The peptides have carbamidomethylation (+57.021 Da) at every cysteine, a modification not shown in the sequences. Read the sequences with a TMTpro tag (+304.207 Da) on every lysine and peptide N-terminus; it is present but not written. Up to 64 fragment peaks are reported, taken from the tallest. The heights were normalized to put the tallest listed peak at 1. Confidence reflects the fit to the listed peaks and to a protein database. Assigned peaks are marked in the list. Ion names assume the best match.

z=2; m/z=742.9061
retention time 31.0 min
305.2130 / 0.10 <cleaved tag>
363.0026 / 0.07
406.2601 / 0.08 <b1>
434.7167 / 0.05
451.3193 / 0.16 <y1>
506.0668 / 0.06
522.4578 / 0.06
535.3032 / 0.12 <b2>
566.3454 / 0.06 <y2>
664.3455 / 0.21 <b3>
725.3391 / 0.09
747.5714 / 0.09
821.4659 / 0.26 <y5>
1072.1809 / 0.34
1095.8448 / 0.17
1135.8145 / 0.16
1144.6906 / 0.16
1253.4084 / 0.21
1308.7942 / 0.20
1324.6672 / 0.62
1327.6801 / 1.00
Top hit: TEEPASDK (prob. 99%)
Modifications: only the fixed ones | Formula: C51[13C]14H107N11[15N]4O23 | Calculated monoisotopic mass: 1483.8015 Da | Matched intensity: 23% | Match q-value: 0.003

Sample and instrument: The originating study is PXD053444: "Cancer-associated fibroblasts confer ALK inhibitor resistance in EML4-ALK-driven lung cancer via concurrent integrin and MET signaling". Sampled organism(s): Homo sapiens. The study asks how cancer-associated fibroblasts make EML4-ALK-driven non-small cell lung cancer cells resistant to ALK kinase inhibitors. Cell-type-specific labelling with amino acid precursors (CTAP) was combined with TMTpro 16-plex expression proteomics to compare cancer cells in monoculture and in coculture with fibroblasts, treated with vehicle (DMSO) or an ALK inhibitor, with 4 replicates each. All runs here are high-pH fractions of one multiplexed pool. The sample: run type: fraction series; extract: whole proteome (no phospho-enrichment); tmt channels: vehicle (DMSO) or ALK inhibitor (AL1), monoculture or coculture with fibroblasts, 4 replicates each; fraction: 05. Peptides were generated by digestion with trypsin. Recorded on Q Exactive.